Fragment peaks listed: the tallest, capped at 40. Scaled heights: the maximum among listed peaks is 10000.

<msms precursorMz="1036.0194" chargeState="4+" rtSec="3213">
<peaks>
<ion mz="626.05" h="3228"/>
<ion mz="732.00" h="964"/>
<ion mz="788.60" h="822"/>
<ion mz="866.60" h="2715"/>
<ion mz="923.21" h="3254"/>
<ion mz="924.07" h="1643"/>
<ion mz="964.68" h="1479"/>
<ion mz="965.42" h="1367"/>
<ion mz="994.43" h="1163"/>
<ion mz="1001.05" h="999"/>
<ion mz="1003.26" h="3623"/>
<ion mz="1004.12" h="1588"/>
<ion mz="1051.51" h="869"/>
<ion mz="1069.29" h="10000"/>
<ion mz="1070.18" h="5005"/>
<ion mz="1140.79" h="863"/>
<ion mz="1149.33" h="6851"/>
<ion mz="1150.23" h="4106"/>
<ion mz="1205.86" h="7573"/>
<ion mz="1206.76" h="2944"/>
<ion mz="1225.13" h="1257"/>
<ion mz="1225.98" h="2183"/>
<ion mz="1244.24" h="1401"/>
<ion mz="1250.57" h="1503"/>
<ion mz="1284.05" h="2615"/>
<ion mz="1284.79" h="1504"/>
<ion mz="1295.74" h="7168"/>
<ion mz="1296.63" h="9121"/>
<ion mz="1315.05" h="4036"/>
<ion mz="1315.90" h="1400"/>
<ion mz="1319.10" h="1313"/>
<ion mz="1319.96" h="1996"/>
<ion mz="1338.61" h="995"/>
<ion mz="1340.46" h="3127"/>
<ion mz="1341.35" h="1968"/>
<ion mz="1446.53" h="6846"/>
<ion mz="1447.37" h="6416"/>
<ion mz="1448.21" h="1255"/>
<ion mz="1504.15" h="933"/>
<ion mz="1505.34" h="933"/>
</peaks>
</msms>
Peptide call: KAPDAGGC[Carbamidomethyl]LH[Carbamidomethyl]ADPDLGVLC[Carbamidomethyl]PTGC[Carbamidomethyl]QLQEALLQQERPIR (confidence 15%); else [Carbamidomethyl]-KAPDAGGC[Carbamidomethyl]LHADPDLGVLC[Carbamidomethyl]PTGC[Carbamidomethyl]QLQEALLQQERPIR (confidence 15%)
These differ only in where the modification sits.
Measured neutral mass: 4140.048 Da
Interpreted peaks, assuming the first: 1069.29 y18^2+, 1149.33 y19^2+, 1205.86 y20^2+, 1284.05 y22^2+, 1340.46 y23^2+, 1446.53 y25^2+, 964.68 y25^3+, 1504.15 y26^2+, 1244.24 y33^3+, 1315.05 y35^3+, 1338.61 y36^3+, 1250.57 b12, 626.05 b12^2+, 732.00 b14^2+, 788.60 b15^2+, 866.60 b17^2+, 923.21 b18^2+, 1003.26 b19^2+, 1051.51 b20^2+, 994.43 b19-NH3^2+ or b19-H2O^2+

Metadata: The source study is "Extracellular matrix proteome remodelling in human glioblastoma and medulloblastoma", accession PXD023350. Species of origin: Homo sapiens. Experimental condition: material: brain tissue; extract: decellularized extracellular matrix. The proteins were cleaved with trypsin. Peptides were fragmented with CID and the spectra were recorded on LTQ Orbitrap Velos. Fragment masses are of low resolution, good to about 0.5 m/z.